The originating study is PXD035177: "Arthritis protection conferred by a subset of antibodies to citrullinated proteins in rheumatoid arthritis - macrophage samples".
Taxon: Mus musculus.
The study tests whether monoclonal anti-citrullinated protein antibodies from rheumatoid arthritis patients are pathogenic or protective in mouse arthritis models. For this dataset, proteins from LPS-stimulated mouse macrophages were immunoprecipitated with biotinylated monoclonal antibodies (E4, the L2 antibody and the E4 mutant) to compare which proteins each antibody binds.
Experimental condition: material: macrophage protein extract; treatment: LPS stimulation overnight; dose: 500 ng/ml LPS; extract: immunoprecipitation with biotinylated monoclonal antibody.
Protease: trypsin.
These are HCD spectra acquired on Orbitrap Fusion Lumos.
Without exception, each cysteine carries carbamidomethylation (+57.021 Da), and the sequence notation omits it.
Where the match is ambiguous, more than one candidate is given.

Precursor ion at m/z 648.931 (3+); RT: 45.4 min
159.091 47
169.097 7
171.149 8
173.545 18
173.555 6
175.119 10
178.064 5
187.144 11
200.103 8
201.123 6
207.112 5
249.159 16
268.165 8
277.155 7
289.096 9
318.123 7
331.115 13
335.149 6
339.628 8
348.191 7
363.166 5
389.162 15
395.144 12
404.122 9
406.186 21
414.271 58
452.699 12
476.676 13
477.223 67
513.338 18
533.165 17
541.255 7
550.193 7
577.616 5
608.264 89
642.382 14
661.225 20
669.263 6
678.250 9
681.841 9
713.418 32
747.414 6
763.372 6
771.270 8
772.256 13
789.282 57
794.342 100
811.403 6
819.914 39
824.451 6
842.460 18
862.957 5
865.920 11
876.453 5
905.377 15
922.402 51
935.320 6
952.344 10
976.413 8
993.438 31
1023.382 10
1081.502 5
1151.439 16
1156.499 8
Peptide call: CQDEQQYAQWMAACR (prob. 99%)
Molecular formula: C79H117N25O27S3
Intensity explained: 60%
Source protein: Fermitin family homolog 3 (Fermt3, Q8K1B8)
Position in protein: 435-449
Species: Mus musculus
Order not shown by the fragments: C1-Q2
Assignments:
159.091 47 W immonium
169.097 7 ?
171.149 8 ?
173.545 18 ?
173.555 6 ?
175.119 10 y1
178.064 5 ?
187.144 11 ?
200.103 8 internal-AQ
201.123 6 ?
207.112 5 ?
249.159 16 ?
268.165 8 ?
277.155 7 ?
289.096 9 b2
318.123 7 y2-NH3
331.115 13 ?
335.149 6 y2
339.628 8 ?
348.191 7 ?
363.166 5 internal-QYA
389.162 15 y3-NH3
395.144 12 ?
404.122 9 b3
406.186 21 y3
414.271 58 ?
452.699 12 ?
476.676 13 ?
477.223 67 y4
513.338 18 ?
533.165 17 b4
541.255 7 ?
550.193 7 ?
577.616 5 ?
608.264 89 y5
642.382 14 ?
661.225 20 b5
669.263 6 ?
678.250 9 ?
681.841 9 ?
713.418 32 ?
747.414 6 ?
763.372 6 ?
771.270 8 b6-H2O
772.256 13 b6-NH3
789.282 57 b6
794.342 100 y6
811.403 6 ?
819.914 39 ?
824.451 6 ?
842.460 18 ?
862.957 5 ?
865.920 11 ?
876.453 5 ?
905.377 15 y7-NH3
922.402 51 y7
935.320 6 b7-NH3
952.344 10 b7
976.413 8 y8-NH3
993.438 31 y8
1023.382 10 b8
1081.502 5 ?
1151.439 16 b9
1156.499 8 y9